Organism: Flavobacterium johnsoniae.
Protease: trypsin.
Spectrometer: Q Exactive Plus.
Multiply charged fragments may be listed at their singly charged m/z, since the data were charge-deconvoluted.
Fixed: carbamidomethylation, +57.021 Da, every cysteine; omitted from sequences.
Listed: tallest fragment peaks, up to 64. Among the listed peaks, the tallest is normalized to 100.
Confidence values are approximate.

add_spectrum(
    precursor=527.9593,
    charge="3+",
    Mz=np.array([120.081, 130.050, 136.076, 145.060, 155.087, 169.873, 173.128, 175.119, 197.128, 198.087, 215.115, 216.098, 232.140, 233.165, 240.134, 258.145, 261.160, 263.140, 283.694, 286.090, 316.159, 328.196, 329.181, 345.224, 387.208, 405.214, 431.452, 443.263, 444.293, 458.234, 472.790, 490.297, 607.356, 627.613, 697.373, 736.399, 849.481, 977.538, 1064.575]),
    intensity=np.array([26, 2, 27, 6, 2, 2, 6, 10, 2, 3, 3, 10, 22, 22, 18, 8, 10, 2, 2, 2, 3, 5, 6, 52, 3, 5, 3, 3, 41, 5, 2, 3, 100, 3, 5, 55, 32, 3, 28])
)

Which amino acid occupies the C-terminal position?
Residue: arginine (R).

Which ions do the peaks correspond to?
607.356	y(5)
736.399	y(6)
345.224	y(3)
444.293	y(4)
849.481	y(7)
1064.575	y(9)
136.076	imm. Y
120.081	imm. F
232.140	y(2)
233.165	internal-IF-CO
240.134	b(3)-H2O
216.098	internal-SQ
175.119	y(1)
261.160	internal-IF
258.145	b(3)
329.181	internal-LSQ
145.060	b(2)
328.196	y(3)-NH3
405.214	b(4)
215.115	y(2)-NH3
198.087	internal-SQ-H2O
977.538	y(8)
263.140	internal-YV

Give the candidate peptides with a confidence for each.
GSIFLSQLEYVIGR (high)

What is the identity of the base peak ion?
It is y(5) at m/z 607.356: the last 5 residues (YVIGR), charge 1+.

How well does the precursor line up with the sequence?
Computed m/z 527.9594, giving -0.1 ppm error.